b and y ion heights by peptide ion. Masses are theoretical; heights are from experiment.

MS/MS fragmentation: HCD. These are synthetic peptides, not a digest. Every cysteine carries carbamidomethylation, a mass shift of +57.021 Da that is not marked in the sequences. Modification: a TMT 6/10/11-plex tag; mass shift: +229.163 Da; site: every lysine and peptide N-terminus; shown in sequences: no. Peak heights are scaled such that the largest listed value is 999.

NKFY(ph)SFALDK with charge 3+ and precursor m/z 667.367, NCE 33
344.2131 <150> <b1>
351.2392 <430> <b2(2+)>
376.2757 <999> <y1>
424.7733 <290> <b3(2+)>
491.3027 <470> <y2>
546.2882 <450> <b4(2+)>
589.8042 <280> <b5(2+)>
604.3867 <470> <y3>
663.3384 <549> <b6(2+)>
675.4238 <400> <y4>
698.8570 <689> <b7(2+)>
701.4710 <10> <b2>
755.3990 <240> <b8(2+)>
812.9125 <500> <b9(2+)>
822.4922 <90> <y5>
828.9438 <110> <y9(2+)>
909.5243 <140> <y6>
1152.5540 <40> <y7>
1299.6223 <50> <y8>
1396.7067 <20> <b7>

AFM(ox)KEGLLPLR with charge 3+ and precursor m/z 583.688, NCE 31
175.1190 <999> <y1>
301.2073 <285> <b1>
541.3094 <285> <b5(2+)>
626.3622 <428> <b7(2+)>
668.4454 <285> <y6>
682.9042 <856> <b8(2+)>
724.9285 <143> <y10(2+)>
787.9727 <428> <b10(2+)>
797.4880 <999> <y7>

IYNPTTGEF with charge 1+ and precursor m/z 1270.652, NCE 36
166.0863 <20> <y1>
343.2543 <999> <b1>
352.1503 <20> <y3>
453.1980 <20> <y4>
506.3176 <739> <b2>
620.3605 <799> <b3>
651.2985 <70> <y6>
717.4133 <90> <b4>
818.4610 <80> <b5>
919.5087 <30> <b6>
976.5301 <20> <b7>
1105.5728 <20> <b8>

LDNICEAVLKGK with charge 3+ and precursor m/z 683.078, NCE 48
343.2543 <360> <b1>
376.2757 <260> <y1>
395.7812 <40> <y3(2+)>
433.2972 <609> <y2>
452.3232 <70> <y4(2+)>
458.2812 <999> <b2>
501.8574 <20> <y5(2+)>
537.3760 <30> <y6(2+)>
572.3242 <719> <b3>
681.9126 <20> <y8(2+)>
685.4082 <260> <b4>
790.5551 <90> <y3>
845.4388 <100> <b5>
903.6392 <80> <y4>
974.4814 <200> <b6>
1002.7076 <30> <y5>
1045.5186 <160> <b7>
1073.7446 <30> <y6>
1144.5870 <70> <b8>
1202.7872 <10> <y7>
1257.6710 <20> <b9>
1362.8179 <20> <y8>

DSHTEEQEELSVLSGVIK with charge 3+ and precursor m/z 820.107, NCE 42
285.1477 <110> <b3(2+)>
335.6715 <190> <b4(2+)>
345.1971 <140> <b1>
376.2757 <999> <y1>
400.1928 <280> <b5(2+)>
432.2292 <100> <b2>
464.7141 <440> <b6(2+)>
489.3598 <589> <y2>
528.7434 <679> <b7(2+)>
569.2881 <310> <b3>
588.4282 <110> <y3>
593.2647 <719> <b8(2+)>
645.4497 <390> <y4>
657.7860 <589> <b9(2+)>
670.3358 <140> <b4>
714.3280 <50> <b10(2+)>
732.4817 <470> <y5>
799.3784 <260> <b5>
845.5658 <240> <y6>
928.4210 <270> <b6>
944.6342 <60> <y7>
1056.4795 <110> <b7>
1185.5221 <50> <b8>

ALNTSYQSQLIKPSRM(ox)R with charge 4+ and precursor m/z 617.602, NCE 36
175.1190 <140> <y1>
301.2073 <210> <b1>
322.1544 <10> <y2>
414.2914 <290> <b2>
415.9269 <10> <y8(3+)>
458.6131 <30> <y9(3+)>
487.6238 <60> <y10(3+)>
510.3027 <40> <y6(2+)>
528.3343 <549> <b3>
530.3100 <80> <y11(3+)>
566.8447 <120> <y7(2+)>
584.6644 <90> <y12(3+)>
623.3868 <120> <y8(2+)>
629.3820 <500> <b4>
662.3403 <50> <y5>
687.4161 <130> <y9(2+)>
716.4140 <999> <b5>
723.0667 <20> <y16(3+)>
730.9321 <390> <y10(2+)>
765.0961 <60> <b16(3+)>
794.9614 <220> <y11(2+)>
876.4930 <120> <y12(2+)>
879.4774 <410> <b6>
903.5299 <40> <b12(2+)>
920.0090 <50> <y13(2+)>
970.5329 <10> <y14(2+)>
995.5723 <50> <b14(2+)>
1007.5359 <80> <b7>
1027.5543 <20> <y15(2+)>
1094.5680 <40> <b8>
1222.6266 <20> <b9>
1335.7106 <10> <b10>

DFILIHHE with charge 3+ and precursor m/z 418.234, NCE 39
148.0604 <20> <y1>
211.5928 <10> <y3(2+)>
285.1194 <749> <y2>
345.1971 <999> <b1>
422.1783 <210> <y3>
492.2656 <849> <b2>
535.2623 <50> <y4>
605.3496 <220> <b3>
648.3464 <30> <y5>
718.4337 <40> <b4>

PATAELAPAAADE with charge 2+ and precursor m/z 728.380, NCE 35
148.0604 <110> <y1>
263.0874 <240> <y2>
334.1245 <50> <y3>
398.2601 <50> <b2>
405.1616 <40> <y4>
476.1987 <10> <y5>
499.3078 <90> <b3>
570.3448 <130> <b4>
573.2515 <250> <y6>
644.2886 <20> <y7>
699.3875 <709> <b5>
812.4716 <719> <b6>
883.5087 <999> <b7>
980.5614 <20> <b8>
1051.5985 <50> <b9>
1122.6356 <30> <b10>
1193.6727 <10> <b11>

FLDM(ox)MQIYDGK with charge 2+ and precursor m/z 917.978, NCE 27
376.2757 <80> <y1>
377.2386 <140> <b1>
433.2972 <999> <y2>
490.3227 <120> <b2>
548.3242 <180> <y3>
605.3496 <450> <b3>
711.3875 <170> <y4>
752.3850 <40> <b4>
824.4716 <70> <y5>
883.4255 <50> <b5>
952.5301 <70> <y6>
1011.4841 <60> <b6>
1083.5706 <40> <y7>
1124.5681 <50> <b7>
1230.6060 <110> <y8>
1287.6315 <50> <b8>
1345.6329 <20> <y9>
1402.6584 <200> <b9>
1459.6799 <30> <b10>

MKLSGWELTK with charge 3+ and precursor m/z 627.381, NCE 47
359.7379 <470> <b2(2+)>
361.2107 <699> <b1>
376.2757 <999> <y1>
416.2800 <240> <b3(2+)>
459.7960 <460> <b4(2+)>
477.3234 <999> <y2>
488.3067 <579> <b5(2+)>
581.3464 <310> <b6(2+)>
581.8371 <150> <y8(2+)>
590.4075 <539> <y3>
645.8677 <420> <b7(2+)>
702.4097 <70> <b8(2+)>
718.4686 <320> <b2>
719.4501 <330> <y4>
760.4661 <60> <y9(2+)>
831.5527 <110> <b3>
905.5294 <80> <y5>
918.5847 <110> <b4>
962.5508 <100> <y6>
975.6061 <200> <b5>
1049.5829 <110> <y7>
1161.6854 <60> <b6>
1162.6670 <80> <y8>
1290.7280 <70> <b7>